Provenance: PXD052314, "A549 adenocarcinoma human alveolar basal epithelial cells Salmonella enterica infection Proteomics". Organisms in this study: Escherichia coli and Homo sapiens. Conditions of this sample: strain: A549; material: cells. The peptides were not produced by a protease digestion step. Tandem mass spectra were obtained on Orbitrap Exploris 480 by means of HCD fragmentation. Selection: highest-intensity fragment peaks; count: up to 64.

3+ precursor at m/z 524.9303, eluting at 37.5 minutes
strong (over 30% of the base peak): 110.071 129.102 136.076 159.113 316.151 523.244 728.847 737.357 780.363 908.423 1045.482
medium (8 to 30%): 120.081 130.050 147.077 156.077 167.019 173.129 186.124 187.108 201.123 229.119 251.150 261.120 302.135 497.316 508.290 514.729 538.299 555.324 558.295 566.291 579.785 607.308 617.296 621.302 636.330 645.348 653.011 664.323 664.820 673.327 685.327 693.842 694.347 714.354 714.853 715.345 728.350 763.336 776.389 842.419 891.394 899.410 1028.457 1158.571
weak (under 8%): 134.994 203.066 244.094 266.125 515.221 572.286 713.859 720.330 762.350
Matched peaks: 110.071 [Imm-H], 130.050 [y1-NH3], 136.076 [Imm-Y], 147.077 [y1], 159.113 [a2], 187.108 [b2], 201.123 [internal DL-CO], 203.066 [internal SD], 229.119 [internal DL], 244.094 [y2-NH3], 251.150 [internal LH], 261.120 [y2], 266.125 [internal HQ], 302.135 [b3], 316.151 [internal SDL], 514.729 [y8-NH3 2+], 523.244 [y8 2+], 579.785 [y9 2+], 617.296 [y5], 636.330 [y10 2+], 685.327 [y11-NH3 2+], 693.842 [y11 2+], 694.347 [y11 2+ iso1], 713.859 [b12 2+], 728.350 [y12-H2O 2+], 728.847 [y12-NH3 2+], 737.357 [y12 2+], 762.350 [y6-H2O], 763.336 [y6-NH3], 776.389 [b7-NH3], 780.363 [y6], 891.394 [y7-NH3], 908.423 [y7], 1028.457 [y8-NH3], 1045.482 [y8], 1158.571 [y9]
Sequences that fit:
  VSDLLHQYREANQ (confidence 0.99)
Mods: none
Theoretical neutral mass: 1571.7692 Da
Mass error: -0.1 ppm
Matched intensity: 67%
Source protein: Proteasome subunit beta type-8 (PSMB8, P28062)
Location: 264-276
Neutral mass: 1571.769 Da
Order taken from the database: R9-A11